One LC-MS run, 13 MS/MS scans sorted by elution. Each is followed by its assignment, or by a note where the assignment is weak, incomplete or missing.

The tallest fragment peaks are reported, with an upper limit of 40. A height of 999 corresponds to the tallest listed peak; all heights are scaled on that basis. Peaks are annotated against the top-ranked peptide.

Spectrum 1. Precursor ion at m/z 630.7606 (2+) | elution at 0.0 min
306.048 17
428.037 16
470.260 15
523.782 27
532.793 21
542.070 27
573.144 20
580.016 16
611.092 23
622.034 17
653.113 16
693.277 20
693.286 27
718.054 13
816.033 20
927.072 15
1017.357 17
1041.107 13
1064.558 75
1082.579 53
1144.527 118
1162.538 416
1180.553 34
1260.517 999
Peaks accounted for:
y4	470.260
b8	1017.357
b6-H3PO4	693.286
prec	1260.517
Top candidate: RGS[+79.9663]RSS[+79.9663]PEPK
Estimated probability: 30%
Not ruled out: RGSRS[+79.9663]S[+79.9663]PEPK [20%]; RGS[+79.9663]RS[+79.9663]SPEPK [5%]
Positional isomers that this scan does not fully resolve.
Neutral mass: 1259.507 Da

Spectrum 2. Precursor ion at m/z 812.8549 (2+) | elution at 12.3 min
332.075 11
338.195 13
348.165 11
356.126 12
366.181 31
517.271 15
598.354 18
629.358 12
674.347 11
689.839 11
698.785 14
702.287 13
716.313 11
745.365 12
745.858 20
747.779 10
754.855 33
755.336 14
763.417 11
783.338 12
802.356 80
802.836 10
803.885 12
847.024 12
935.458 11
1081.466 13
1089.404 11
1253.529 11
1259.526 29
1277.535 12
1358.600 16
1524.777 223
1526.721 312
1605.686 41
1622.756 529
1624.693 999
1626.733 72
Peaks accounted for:
y5	517.271
y12	1259.526
y13 +V	1358.600
b3 +HEV	366.181
b3-H2O	348.165
prec	1624.693
Top candidate: HEVSASTQST[+79.9663]PASSR
Estimated probability: 15%
Not ruled out: HEVSAS[+79.9663]TQSTPASSR [15%]; HEVSASTQS[+79.9663]TPASSR [15%]; HEVS[+79.9663]ASTQSTPASSR [10%]
Positional isomers that this scan does not fully resolve.
Neutral mass: 1623.695 Da

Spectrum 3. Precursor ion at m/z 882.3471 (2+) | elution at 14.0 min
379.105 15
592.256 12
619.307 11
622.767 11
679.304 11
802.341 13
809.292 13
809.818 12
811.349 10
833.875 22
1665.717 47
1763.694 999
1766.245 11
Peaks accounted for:
y6	592.256
y11++	622.767
y12++ +L	679.304
b13++	809.292
a2	379.105
prec	1763.694
Top candidate: YY[+79.9663]LHDDREGEGSDK
Estimated probability: 55%
Not ruled out: Y[+79.9663]YLHDDREGEGSDK [35%]
Positional isomers that this scan does not fully resolve.
From protein: Thyroid hormone receptor-associated protein 3 (THRAP3, Q9Y2W1) | Neutral mass: 1762.680 Da

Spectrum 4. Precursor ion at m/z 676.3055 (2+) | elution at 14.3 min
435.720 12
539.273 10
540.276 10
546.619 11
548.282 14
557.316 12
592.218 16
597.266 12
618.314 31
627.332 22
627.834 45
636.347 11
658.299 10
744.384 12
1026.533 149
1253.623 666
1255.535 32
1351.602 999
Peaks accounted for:
y4	557.316
y9	1026.533
y10++ +S[+79.9663]	597.266
y10-H3PO4++	548.282
prec	1351.602
Top candidate: SAS[+79.9663]PSVGEERPR
Estimated probability: 90%
Not ruled out: none in contention
PTMs: phosphorylation on S3 | Theoretical neutral mass: 1350.5929 Da | Matched intensity: 57% | From protein: PHD and RING finger domain-containing protein 1 (PHRF1, Q9P1Y6) | Neutral mass: 1350.596 Da

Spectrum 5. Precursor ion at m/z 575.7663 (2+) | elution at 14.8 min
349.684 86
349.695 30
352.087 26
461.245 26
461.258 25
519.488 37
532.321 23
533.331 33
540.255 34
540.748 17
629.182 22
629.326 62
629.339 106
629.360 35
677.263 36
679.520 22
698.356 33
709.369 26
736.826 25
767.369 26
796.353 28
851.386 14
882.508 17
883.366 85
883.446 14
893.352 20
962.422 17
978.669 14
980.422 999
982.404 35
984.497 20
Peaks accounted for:
y5	461.245
y7 +PA	629.339
y9 +SS[+79.9663]	883.366
y10 +P	980.422
y11++ +V	540.255
y8-H3PO4	698.356
y8-H3PO4++	349.684
y10-H2O	962.422
Top candidate: AVPSS[+79.9663]PAGSAAR
Estimated probability: 95%
Not ruled out: none in contention
PTMs: phosphorylation on S5 | Theoretical neutral mass: 1149.5180 Da | Matched intensity: 70% | From protein: Coiled-coil domain-containing protein 117 (CCDC117, Q8IWD4) | Neutral mass: 1149.518 Da

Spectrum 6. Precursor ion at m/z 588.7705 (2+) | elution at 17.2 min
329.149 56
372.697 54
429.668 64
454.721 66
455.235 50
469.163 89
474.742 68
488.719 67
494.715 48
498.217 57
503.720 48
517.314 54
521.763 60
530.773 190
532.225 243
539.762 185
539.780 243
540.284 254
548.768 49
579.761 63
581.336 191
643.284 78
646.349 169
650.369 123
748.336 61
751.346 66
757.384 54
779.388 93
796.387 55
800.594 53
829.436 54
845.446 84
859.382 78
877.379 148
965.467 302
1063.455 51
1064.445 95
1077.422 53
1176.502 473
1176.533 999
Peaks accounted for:
y5	581.336
y6 +S[+79.9663]	748.336
y7 +E	877.379
y8++ +E	503.720
y9 +G	1063.455
y9++	532.225
y6-H3PO4	650.369
y7-H2O	859.382
y8-H3PO4++	454.721
y8-H2O++	494.715
y9-H3PO4	965.467
b5-H3PO4	498.217
prec-H3PO4++	539.780
prec-H2O++	579.761
prec	1176.533
prec-H3PO4++ 13C	540.284
Top candidate: LGEES[+79.9663]PSLHK
Estimated probability: 95%
Not ruled out: none in contention
PTMs: phosphorylation on S5 | Theoretical neutral mass: 1175.5224 Da | Matched intensity: 56% | From protein: tRNA-dihydrouridine(20) synthase [NAD(P)+]-like (DUS2, Q9NX74) | Neutral mass: 1175.526 Da

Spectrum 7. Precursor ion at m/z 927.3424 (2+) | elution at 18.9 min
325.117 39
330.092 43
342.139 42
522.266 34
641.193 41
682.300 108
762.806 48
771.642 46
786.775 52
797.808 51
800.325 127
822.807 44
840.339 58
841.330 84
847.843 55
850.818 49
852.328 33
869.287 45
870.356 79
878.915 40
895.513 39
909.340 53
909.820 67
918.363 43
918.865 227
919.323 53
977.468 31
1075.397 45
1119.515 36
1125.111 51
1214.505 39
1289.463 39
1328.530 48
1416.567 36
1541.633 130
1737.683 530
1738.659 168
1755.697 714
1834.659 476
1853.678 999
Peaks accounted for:
y4	522.266
y5 +C[+57.0215]	682.300
b6	641.193
b8 +NN	869.287
y13-H3PO4++	762.806
b4-H2O	342.139
prec	1853.678
Top candidate: SSGQS[+79.9663]NNNSDTC[+57.0215]AEFR
Estimated probability: 30%
Not ruled out: S[+79.9663]SGQSNNNSDTC[+57.0215]AEFR [25%]; SSGQSNNNS[+79.9663]DTC[+57.0215]AEFR [20%]; SSGQSNNNSDT[+79.9663]C[+57.0215]AEFR [10%]
Positional isomers that this scan does not fully resolve.
Neutral mass: 1852.670 Da

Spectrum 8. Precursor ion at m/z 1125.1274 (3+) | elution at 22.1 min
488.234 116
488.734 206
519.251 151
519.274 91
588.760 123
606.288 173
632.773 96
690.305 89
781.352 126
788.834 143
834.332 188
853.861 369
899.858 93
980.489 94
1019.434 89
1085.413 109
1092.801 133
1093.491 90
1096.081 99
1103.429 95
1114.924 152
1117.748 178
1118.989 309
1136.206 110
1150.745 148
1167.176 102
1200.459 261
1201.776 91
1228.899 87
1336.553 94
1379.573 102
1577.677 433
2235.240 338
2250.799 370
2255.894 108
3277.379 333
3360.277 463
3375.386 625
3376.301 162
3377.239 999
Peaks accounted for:
y5	519.251
y6 +S	606.288
y12++	588.760
y16++	788.834
y21++	1085.413
b10	1019.434
Top candidate: QPGSTAQYDAGAGS[+79.9663]PEAEPTDSDSPPSSSADASR
Estimated probability: 40%
Not ruled out: QPGSTAQY[+79.9663]DAGAGSPEAEPTDSDSPPSSSADASR [10%]
Positional isomers that this scan does not fully resolve.
Neutral mass: 3372.360 Da

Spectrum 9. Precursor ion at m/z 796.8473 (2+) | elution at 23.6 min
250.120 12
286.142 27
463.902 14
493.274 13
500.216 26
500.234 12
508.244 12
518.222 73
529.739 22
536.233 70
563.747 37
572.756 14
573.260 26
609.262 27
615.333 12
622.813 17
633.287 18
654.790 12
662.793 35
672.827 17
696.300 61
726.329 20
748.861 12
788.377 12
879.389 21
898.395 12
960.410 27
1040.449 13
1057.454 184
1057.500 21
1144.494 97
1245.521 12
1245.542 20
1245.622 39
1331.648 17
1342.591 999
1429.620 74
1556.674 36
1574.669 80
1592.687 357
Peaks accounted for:
y5	609.262
y6 +S	696.300
y8 +TY	960.410
y9 +P	1057.454
y10 +S	1144.494
y10++	572.756
y11 +T	1245.542
y12 +P	1342.591
y13 +S	1429.620
b5	536.233
b6 +P	633.287
y9-NH3	1040.449
y10-H2O++	563.747
y12-H3PO4++	622.813
y12-H2O++	662.793
y13-H3PO4	1331.648
b5-H2O	518.222
b8-H2O	879.389
prec	1592.687
Top candidate: YSPTSPTYSPTS[+79.9663]PK
Estimated probability: 85%
Not ruled out: YSPTSPTYSPT[+79.9663]SPK [15%]
Positional isomers that this scan does not fully resolve.
PTMs: phosphorylation on S12 | Theoretical neutral mass: 1591.6807 Da | Matched intensity: 83% | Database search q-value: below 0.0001 | From protein: DNA-directed RNA polymerase II subunit RPB1 (POLR2A, P24928) | Neutral mass: 1591.680 Da

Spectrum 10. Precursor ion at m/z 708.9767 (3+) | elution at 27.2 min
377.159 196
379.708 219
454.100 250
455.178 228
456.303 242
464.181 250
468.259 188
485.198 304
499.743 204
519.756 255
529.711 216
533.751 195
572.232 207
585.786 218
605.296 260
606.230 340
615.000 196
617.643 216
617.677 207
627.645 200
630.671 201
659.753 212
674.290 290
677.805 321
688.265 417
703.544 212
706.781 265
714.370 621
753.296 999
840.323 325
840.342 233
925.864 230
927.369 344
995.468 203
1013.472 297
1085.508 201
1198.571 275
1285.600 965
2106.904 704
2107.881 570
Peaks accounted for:
y4	606.230
y5 +F	753.296
y5++	377.159
y6 +S	840.323
y7 +S	927.369
y7++	464.181
b6	714.370
b9 +PDS	1013.472
b11 +AN	1198.571
b12 +S	1285.600
y7-H2O++	455.178
b9-H2O	995.468
b10-H2O++	533.751
b13-H2O++	677.805
internal PDSAN	485.198
internal PDSANS	572.232
Top candidate: KLDVEEPDSANSSFY[+79.9663]STR
Estimated probability: 85%
Not ruled out: none in contention
PTMs: phosphorylation on Y15 | Theoretical neutral mass: 2123.9049 Da | Matched intensity: 49% | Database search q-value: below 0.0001 | From protein: Nuclear mitotic apparatus protein 1 (NUMA1, Q14980) | Neutral mass: 2123.908 Da

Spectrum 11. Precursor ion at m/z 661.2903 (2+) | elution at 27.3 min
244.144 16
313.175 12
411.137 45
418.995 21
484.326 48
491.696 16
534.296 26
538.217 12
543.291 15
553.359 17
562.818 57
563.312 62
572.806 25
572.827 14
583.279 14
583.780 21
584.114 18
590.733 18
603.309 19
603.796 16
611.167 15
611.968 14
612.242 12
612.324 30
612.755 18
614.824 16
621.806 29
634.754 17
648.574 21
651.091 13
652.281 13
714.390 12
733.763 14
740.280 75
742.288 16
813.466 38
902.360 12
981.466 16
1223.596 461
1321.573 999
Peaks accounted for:
y4	484.326
b2 +SR	244.144
b3 +S[+79.9663]	411.137
y7-H3PO4	813.466
b6-H3PO4	740.280
prec-H2O++	652.281
prec	1321.573
Top candidate: SRS[+79.9663]PYS[+79.9663]PVLR
Estimated probability: 75%
Not ruled out: S[+79.9663]RSPYS[+79.9663]PVLR [10%]
Positional isomers that this scan does not fully resolve.
From protein: Cyclin-dependent kinase 13 (CDK13, Q14004) | Neutral mass: 1320.566 Da

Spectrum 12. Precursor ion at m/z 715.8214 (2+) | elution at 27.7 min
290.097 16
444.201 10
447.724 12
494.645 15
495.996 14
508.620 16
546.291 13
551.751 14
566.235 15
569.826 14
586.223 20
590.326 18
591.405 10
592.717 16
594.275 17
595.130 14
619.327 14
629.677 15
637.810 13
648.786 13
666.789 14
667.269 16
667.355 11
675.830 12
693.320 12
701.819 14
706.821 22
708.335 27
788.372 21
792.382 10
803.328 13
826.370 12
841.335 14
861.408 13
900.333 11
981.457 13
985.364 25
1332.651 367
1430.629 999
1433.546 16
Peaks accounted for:
y5	590.326
y7 +SD	792.382
b9	985.364
b10++ +W	586.223
y8-H2O	861.408
b9-H3PO4++	444.201
prec-H2O++	706.821
prec	1430.629
Top candidate: S[+79.9663]ERVSSDGSWLK
Estimated probability: 55%
Not ruled out: SERVS[+79.9663]SDGSWLK [30%]
Positional isomers that this scan does not fully resolve.
From protein: Ras GTPase-activating-like protein IQGAP2 (IQGAP2, Q13576) | Neutral mass: 1429.628 Da

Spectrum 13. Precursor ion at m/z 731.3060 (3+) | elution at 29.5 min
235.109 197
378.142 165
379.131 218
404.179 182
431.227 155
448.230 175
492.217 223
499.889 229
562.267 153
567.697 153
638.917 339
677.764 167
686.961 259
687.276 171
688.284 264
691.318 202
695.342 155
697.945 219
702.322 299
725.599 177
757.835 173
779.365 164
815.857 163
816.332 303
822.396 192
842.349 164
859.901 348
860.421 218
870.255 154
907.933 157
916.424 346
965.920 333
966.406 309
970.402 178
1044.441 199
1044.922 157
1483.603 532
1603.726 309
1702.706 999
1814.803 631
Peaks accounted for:
y11++	687.276
y15	1814.803
y12-H2O	1483.603
y12-H3PO4++	702.322
y14-H3PO4	1603.726
y14-H2O++	842.349
y16-H3PO4++	916.424
b9-H2O	1044.441
a2	235.109
Top candidate: DFDIAEQNESSDEES[+79.9663]LRK
Estimated probability: 50%
Not ruled out: DFDIAEQNESS[+79.9663]DEESLRK [25%]; DFDIAEQNES[+79.9663]SDEESLRK [15%]
Positional isomers that this scan does not fully resolve.
From protein: DnaJ homolog subfamily C member 1 (DNAJC1, Q96KC8) | Neutral mass: 2190.896 Da

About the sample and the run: The sample under study is from Homo sapiens. Recorded for this sample: strain: HEK293T; material: cell lysate; extract: TiO2 phosphopeptide enrichment. The protease here was trypsin.